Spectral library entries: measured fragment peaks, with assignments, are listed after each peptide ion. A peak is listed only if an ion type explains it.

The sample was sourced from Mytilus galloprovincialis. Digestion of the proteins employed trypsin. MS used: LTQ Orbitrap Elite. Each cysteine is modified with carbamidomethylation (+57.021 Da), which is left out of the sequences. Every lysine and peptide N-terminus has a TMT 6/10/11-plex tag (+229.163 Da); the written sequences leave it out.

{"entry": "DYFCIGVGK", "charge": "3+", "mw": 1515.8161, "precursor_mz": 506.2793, "ms2": [[120.0807, 36, "immonium F"], [133.0428, 28, "immonium C(cam)"], [230.1700, 25, "whole tag"], [345.1969, 20, "b1+"], [433.2962, 100, "y2+"], [480.2662, 19, "a2+"], [508.2599, 58, "b2+"], [532.3652, 15, "y3+"], [589.3859, 50, "y4+"], [627.3313, 16, "a3+"], [655.3276, 54, "b3+"], [787.3619, 14, "a4+"], [815.3602, 53, "b4+"], [985.4600, 10, "b6+"]]}
Reliability: 0.99

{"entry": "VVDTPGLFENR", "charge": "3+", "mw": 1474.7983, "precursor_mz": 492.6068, "ms2": [[120.0811, 33, "immonium F"], [155.0820, 17, "int(PG)"], [175.1197, 16, "y1+"], [230.1713, 18, "whole tag"], [272.1362, 14, "y2-NH3+"], [289.1629, 36, "y2+"], [301.2452, 15, "a1+"], [329.2397, 31, "b1+"], [418.2054, 19, "y3+"], [428.3073, 15, "b2+"], [543.3342, 100, "b3+"], [565.2725, 44, "y4+"], [644.3816, 40, "b4+"], [735.3782, 91, "y6+"], [798.4563, 20, "b6+"], [832.4357, 33, "y7+"]]}
Reliability: 0.99